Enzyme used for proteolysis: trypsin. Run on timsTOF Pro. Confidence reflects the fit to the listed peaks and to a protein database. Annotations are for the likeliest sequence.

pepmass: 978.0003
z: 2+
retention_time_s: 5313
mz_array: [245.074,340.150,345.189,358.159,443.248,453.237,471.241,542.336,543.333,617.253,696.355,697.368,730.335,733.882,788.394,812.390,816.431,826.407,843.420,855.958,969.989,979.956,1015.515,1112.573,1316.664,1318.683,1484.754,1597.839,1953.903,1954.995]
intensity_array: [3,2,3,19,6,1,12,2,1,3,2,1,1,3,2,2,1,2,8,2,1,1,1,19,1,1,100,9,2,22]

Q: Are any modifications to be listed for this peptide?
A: Nope.

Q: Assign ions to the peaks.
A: 788.394: y7 | 1015.515: y9 | 1112.573: y10 | 1316.664: y12 | 1484.754: y14 | 1597.839: y15 | 855.958: y16^2 | 245.074: b2 | 358.159: b3 | 471.241: b4 | 696.355: b7 | 843.420: b8 | 733.882: y14-H2O^2 | 340.150: b3-H2O | 453.237: b4-H2O | 443.248: a4 | 1954.995: precursor

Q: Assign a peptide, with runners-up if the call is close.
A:
1. EDLLPAGFPNIDMGPQLK (near certain)

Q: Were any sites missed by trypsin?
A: None present.